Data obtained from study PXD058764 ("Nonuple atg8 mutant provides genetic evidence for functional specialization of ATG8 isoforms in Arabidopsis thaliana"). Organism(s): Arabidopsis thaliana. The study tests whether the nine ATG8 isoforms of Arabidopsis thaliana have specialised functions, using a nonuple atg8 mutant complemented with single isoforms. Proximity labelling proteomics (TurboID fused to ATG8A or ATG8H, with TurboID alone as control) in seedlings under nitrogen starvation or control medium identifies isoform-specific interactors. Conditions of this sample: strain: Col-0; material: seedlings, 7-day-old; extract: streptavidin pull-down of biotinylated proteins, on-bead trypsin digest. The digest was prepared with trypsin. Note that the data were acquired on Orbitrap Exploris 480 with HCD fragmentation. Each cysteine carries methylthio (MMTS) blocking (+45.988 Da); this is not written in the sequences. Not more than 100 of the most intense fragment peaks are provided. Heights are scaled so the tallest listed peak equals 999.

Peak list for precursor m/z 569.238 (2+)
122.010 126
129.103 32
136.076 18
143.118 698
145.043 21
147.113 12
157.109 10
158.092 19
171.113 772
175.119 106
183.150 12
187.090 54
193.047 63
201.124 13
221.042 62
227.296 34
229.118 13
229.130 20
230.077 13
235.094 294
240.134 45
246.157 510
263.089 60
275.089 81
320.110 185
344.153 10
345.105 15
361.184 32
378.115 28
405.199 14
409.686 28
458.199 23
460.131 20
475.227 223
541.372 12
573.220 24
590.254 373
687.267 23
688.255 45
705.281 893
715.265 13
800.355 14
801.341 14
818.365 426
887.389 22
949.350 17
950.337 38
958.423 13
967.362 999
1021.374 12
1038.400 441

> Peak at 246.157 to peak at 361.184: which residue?
Taking the difference yields 115.027, in agreement with aspartate (D), residue mass 115.027.

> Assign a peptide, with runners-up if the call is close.
VACLDDNDAR
Match confidence: 99%

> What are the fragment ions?
y8 967.362, y6 705.281, b2 171.113, a2 143.118, y2 246.157, y9 1038.400, y7 818.365, y5 590.254, int(CL-CO) 235.094, y4 475.227, b3 320.110, y1 175.119, int(AC-CO) 193.047, int(AC) 221.042, int(CL) 263.089, y6-NH3 688.255, y8-NH3 950.337, y3 361.184, y7^2 409.686, int(CLD) 378.115, y4-NH3 458.199, y6-H2O 687.267, int(DDND) 460.131, y2-NH3 229.130, y1-NH3 158.092, y8-H2O 949.350, int(DDN) 345.105, y7-NH3 801.341, y7-H2O 800.355, int(LD) 229.118, int(LD-CO) 201.124, int(DN) 230.077, y9-NH3 1021.374, y3-NH3 344.153, y1-H2O 157.109

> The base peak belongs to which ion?
The ion observed at m/z 967.362 is y8. It represents the last 8 residues (CLDDNDAR), charge 1+.